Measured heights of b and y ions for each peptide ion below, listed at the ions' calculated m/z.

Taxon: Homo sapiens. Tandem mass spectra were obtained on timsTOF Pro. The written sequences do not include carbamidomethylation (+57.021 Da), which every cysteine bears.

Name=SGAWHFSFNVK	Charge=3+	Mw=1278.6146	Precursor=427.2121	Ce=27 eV
m/z, Relative intensity, Annotation
360.224, 0.77, y3
439.730, 0.93, y7++
507.293, 0.15, y4
532.769, 0.94, y8++
539.236, 0.39, b5
567.262, 0.28, b10++
568.288, 0.55, y9++
594.325, 1.00, y5
686.305, 0.52, b6
741.393, 0.44, y6
773.337, 0.66, b7
878.452, 0.54, y7
920.405, 0.77, b8

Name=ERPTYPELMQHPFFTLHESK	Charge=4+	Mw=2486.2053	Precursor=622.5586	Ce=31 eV
m/z, Relative intensity, Annotation
250.627, 0.95, y4++
286.151, 0.36, b2
363.187, 0.51, y3
437.209, 0.20, b7++
484.251, 1.00, b4
493.751, 0.47, b8++
500.246, 0.66, y4
553.287, 0.75, y9++
613.330, 0.59, y5
621.817, 0.66, y10++
623.300, 0.47, b10++
647.315, 0.47, b5
691.830, 0.52, b11++
714.378, 0.22, y6
751.366, 0.52, y12++
807.909, 0.49, y13++
861.446, 0.33, y7
873.410, 0.43, b7
920.956, 0.62, y15++
1008.515, 0.25, y8
1105.568, 0.33, y9

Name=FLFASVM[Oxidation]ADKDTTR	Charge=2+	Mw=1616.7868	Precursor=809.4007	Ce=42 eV
m/z, Relative intensity, Annotation
261.160, 0.49, b2
276.167, 0.41, y2
377.214, 0.75, y3
408.228, 1.00, b3
479.265, 0.21, b4
492.241, 0.40, y4
566.297, 0.10, b5
620.336, 0.26, y5
665.366, 0.31, b6
735.363, 0.34, y6
806.400, 0.38, y7
812.401, 0.16, b7
883.438, 0.21, b8
953.436, 0.45, y8
998.465, 0.31, b9
1052.504, 0.18, y9
1139.536, 0.39, y10
1210.573, 0.20, y11
1241.587, 0.13, b11
1357.642, 0.17, y12

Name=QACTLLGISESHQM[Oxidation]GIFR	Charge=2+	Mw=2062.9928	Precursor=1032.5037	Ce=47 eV
m/z, Relative intensity, Annotation
322.187, 0.28, y2
360.134, 0.59, b3
435.271, 0.35, y3
461.181, 0.69, b4
492.293, 0.66, y4
574.265, 0.64, b5
639.328, 0.86, y5
687.349, 0.87, b6
744.371, 0.54, b7
767.387, 0.61, y6
857.455, 0.72, b8
904.446, 0.28, y7
944.487, 0.54, b9
991.478, 0.72, y8
1120.520, 0.54, y9
1207.552, 1.00, y10
1320.636, 0.40, y11
1377.658, 0.25, y12
1425.679, 0.13, b13
1490.742, 0.58, y13

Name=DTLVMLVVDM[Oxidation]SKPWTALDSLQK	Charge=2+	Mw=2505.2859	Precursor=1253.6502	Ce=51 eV
m/z, Relative intensity, Annotation
275.171, 0.68, y2
330.166, 0.13, b3
429.234, 1.00, b4
475.287, 0.82, y4
560.275, 0.58, b5
590.314, 0.33, y5
673.359, 0.95, b6
774.436, 0.63, y7
871.496, 0.92, b8
875.483, 0.58, y8

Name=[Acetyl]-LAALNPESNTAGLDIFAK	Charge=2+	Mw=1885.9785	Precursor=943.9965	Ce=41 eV
m/z, Relative intensity, Annotation
218.150, 0.50, y2
227.139, 1.00, b2
298.176, 0.79, b3
365.218, 0.26, y3
411.260, 0.39, b4
478.302, 0.22, y4
525.303, 0.43, b5
593.329, 0.21, y5
706.413, 0.20, y6
751.398, 0.22, b7
763.435, 0.50, y7
834.472, 0.23, y8
838.430, 0.11, b8
935.520, 0.18, y9
952.473, 0.20, b9
1049.563, 0.27, y10
1136.595, 0.16, y11
1181.580, 0.05, b12
1265.637, 0.18, y12
1294.664, 0.15, b13
1362.690, 0.17, y13
1409.691, 0.11, b14
1589.817, 0.05, y15